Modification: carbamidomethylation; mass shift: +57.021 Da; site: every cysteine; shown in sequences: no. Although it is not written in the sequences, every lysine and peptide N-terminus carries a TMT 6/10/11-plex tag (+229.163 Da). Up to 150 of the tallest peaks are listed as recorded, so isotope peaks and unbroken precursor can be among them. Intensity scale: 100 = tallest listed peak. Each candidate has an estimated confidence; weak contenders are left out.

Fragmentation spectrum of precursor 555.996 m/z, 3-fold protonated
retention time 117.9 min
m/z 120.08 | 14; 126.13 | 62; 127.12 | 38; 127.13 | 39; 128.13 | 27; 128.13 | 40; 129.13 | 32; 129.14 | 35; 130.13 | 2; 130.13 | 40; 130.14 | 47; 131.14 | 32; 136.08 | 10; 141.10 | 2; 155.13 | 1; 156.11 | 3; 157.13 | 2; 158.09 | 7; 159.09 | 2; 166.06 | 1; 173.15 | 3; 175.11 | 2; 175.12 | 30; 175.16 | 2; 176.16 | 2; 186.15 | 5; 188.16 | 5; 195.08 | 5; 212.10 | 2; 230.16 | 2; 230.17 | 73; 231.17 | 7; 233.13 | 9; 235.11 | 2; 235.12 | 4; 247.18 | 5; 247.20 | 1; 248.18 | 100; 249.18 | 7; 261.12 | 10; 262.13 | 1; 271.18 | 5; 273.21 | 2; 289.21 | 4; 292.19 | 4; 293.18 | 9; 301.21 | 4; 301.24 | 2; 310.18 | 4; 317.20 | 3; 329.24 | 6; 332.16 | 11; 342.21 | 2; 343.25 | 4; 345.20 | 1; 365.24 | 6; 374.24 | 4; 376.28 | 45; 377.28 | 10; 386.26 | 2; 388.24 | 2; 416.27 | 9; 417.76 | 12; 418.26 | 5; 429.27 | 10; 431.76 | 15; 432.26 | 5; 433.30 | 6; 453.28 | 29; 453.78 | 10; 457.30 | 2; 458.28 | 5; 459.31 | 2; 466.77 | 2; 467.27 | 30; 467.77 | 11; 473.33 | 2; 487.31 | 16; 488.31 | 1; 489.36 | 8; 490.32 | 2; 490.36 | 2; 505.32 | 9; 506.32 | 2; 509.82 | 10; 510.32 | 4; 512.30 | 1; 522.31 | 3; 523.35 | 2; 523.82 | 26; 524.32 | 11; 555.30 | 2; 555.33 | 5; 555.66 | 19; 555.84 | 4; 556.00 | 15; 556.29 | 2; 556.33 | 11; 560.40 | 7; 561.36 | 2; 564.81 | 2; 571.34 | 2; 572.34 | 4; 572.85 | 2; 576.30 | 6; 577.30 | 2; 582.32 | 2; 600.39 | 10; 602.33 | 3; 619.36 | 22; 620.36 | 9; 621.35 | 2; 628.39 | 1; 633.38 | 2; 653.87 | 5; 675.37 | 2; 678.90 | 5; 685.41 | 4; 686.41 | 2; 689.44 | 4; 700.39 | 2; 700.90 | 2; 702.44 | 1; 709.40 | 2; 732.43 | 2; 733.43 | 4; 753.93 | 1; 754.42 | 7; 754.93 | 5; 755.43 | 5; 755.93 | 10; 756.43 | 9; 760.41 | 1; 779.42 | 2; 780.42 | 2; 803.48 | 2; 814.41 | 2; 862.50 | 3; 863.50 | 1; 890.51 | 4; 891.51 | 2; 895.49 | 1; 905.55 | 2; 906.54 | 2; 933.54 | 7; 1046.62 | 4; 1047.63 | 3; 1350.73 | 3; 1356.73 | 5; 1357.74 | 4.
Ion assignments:
m/z 376.28: y1+ +K
m/z 489.36: y2+ +L
m/z 862.50: y5+ +QNM
m/z 431.76: y5++
m/z 933.54: y6+ +A
m/z 467.27: y6++
m/z 1046.62: y7+ +L
m/z 523.82: y7++
m/z 457.30: b2+ +NL
m/z 556.00: precursor+++
m/z 136.08: immonium Y
m/z 230.17: cleaved tag
m/z 126.13: reporter
m/z 127.12: reporter
m/z 127.13: reporter
m/z 128.13: reporter
m/z 128.13: reporter
m/z 129.13: reporter
m/z 129.14: reporter
m/z 130.13: reporter
m/z 130.13: reporter
m/z 130.14: reporter
m/z 131.14: reporter
m/z 231.17: cleaved tag M+1
m/z 377.28: y1+ M+1
m/z 432.26: y5++ M+1
m/z 467.77: y6++ M+1
m/z 490.36: y2+ M+1
m/z 524.32: y7++ M+1
m/z 556.33: precursor+++ M+1
m/z 1047.63: y7+ M+1
Putative IDs:
1. NLYLAQNMLK (prob. 90%)
Modified residues: only the fixed ones
Formula: C70[13C]8H130N16[15N]2O19S
Calculated monoisotopic mass: 1664.9689 Da
Protein match: Leucine-rich repeat-containing protein 23 (LRRC23, Q53EV4)
Residues: 204-213
Taxon: Homo sapiens
Measured neutral mass: 1664.966 Da
Order not shown by the fragments: N1-L2, Q6-M8

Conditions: Derived from Homo sapiens. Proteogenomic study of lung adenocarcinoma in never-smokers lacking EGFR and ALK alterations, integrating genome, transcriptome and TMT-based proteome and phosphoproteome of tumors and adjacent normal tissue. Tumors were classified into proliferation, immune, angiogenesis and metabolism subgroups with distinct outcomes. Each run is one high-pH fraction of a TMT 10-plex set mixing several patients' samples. Sample details: material: lung tissue; clinical group: never-smoker lung adenocarcinoma without EGFR or ALK alteration; extract: tryptic peptides, high-pH reversed-phase fraction, global proteome; fraction: 1. The peptides result from digestion with trypsin. The mass spectrometer used was Q Exactive, with HCD as the fragmentation method.